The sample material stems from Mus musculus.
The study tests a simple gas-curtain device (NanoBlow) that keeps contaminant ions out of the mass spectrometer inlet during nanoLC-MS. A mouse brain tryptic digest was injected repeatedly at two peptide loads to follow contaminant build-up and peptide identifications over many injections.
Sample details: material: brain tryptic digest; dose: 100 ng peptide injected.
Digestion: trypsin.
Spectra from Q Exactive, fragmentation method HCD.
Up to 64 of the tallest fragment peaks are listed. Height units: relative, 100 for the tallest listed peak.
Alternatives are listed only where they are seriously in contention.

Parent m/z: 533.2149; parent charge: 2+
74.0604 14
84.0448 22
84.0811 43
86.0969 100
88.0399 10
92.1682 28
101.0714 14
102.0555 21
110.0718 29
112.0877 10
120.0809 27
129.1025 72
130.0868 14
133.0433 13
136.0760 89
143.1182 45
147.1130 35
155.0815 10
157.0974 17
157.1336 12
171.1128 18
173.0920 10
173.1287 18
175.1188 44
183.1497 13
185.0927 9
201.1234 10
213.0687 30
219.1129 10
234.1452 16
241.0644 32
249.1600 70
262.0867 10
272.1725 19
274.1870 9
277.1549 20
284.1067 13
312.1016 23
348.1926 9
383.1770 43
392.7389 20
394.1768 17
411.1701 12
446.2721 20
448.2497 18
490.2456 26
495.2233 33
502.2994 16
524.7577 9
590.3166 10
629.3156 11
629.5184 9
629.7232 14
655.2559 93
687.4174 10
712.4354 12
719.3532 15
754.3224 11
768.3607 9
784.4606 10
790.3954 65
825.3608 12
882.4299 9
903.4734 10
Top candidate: C[Pyro-carbamidomethyl]PAVC[Carbamidomethyl]TC[Carbamidomethyl]SK (prob. 75%); anything else (prob. 25%)
Annotated peaks:
* 74.06 = imm. T
* 84.08 = imm. K-NH3
* 129.10 = y1-H2O
* 130.09 = y1-NH3
* 133.04 = imm. C(cam)
* 147.11 = y1
* 213.07 = a2
* 234.15 = y2
* 241.06 = b2
* 284.11 = a3
* 312.10 = b3
* 383.18 = a4
* 394.18 = y3
* 411.17 = b4
* 495.22 = y4
* 655.26 = y5
* 754.32 = y6
* 825.36 = y7